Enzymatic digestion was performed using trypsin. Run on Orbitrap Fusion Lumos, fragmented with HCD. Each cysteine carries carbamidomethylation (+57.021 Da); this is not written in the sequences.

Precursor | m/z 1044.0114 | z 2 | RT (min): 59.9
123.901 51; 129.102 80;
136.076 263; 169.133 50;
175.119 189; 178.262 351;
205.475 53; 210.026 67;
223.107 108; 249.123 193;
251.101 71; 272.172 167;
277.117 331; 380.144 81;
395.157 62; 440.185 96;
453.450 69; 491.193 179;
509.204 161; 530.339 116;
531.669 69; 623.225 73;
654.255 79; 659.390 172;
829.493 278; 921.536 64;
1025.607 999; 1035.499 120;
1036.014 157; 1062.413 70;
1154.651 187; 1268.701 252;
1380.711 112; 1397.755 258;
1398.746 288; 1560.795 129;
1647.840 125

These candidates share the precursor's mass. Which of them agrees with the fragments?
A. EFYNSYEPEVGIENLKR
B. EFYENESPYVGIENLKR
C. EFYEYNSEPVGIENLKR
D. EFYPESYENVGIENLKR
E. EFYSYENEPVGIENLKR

Candidate E, EFYSYENEPVGIENLKR. Matched b and y ion counts: 8 for A, 7 for B, 10 for C, 7 for D and 13 for E.

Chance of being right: 90%
Labelled peaks:
1025.607: y9
277.117: b2
829.493: y7
136.076: Y immonium
1397.755: y12
1268.701: y11
249.123: a2
175.119: y1
1154.651: y10
659.390: y5
509.204: b4-18
1560.795: y13
1647.840: y14
1035.499: prec-17^2+
530.339: y4
1380.711: y12-17
223.107: internal-YS-28
440.185: b3
380.144: internal-SYE
251.101: internal-YS
1062.413: b8